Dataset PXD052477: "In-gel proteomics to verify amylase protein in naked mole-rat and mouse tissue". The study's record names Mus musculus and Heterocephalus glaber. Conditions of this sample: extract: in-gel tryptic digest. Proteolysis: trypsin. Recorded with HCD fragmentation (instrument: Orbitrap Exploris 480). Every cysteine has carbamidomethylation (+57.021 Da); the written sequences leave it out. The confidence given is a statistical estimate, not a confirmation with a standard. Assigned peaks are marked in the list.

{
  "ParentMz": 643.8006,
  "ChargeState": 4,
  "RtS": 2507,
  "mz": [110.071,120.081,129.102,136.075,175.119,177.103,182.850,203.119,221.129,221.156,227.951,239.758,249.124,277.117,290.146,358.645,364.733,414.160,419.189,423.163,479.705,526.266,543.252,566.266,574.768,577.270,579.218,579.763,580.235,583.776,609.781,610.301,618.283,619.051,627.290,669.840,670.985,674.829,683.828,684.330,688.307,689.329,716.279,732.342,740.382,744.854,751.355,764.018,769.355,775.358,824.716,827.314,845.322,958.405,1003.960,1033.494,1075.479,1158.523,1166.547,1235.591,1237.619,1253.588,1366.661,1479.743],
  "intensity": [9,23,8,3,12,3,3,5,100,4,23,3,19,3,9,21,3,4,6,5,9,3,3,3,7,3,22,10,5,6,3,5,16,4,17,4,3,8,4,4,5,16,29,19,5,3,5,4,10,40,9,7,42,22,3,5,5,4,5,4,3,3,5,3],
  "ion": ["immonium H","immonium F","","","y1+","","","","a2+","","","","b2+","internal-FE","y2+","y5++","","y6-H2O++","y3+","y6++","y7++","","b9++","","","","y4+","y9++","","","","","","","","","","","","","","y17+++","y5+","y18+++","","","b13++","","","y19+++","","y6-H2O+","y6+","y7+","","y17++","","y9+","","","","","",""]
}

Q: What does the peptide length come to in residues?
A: It contains 21 residues.

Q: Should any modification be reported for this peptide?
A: None to report.

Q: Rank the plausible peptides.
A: TFEEGHIRDITDSLIEHCEDR
Estimated confidence: secure, 99%
Other contenders: none in contention

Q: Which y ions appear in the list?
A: y1, y2, y3, y4, y5, y6, y7, y9, y17, y18 and y19.

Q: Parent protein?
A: Cytochrome P450 1A (GW7_12191, G5BEE9, Heterocephalus glaber), residues 263 to 283.

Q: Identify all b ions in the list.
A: b2, b9 and b13.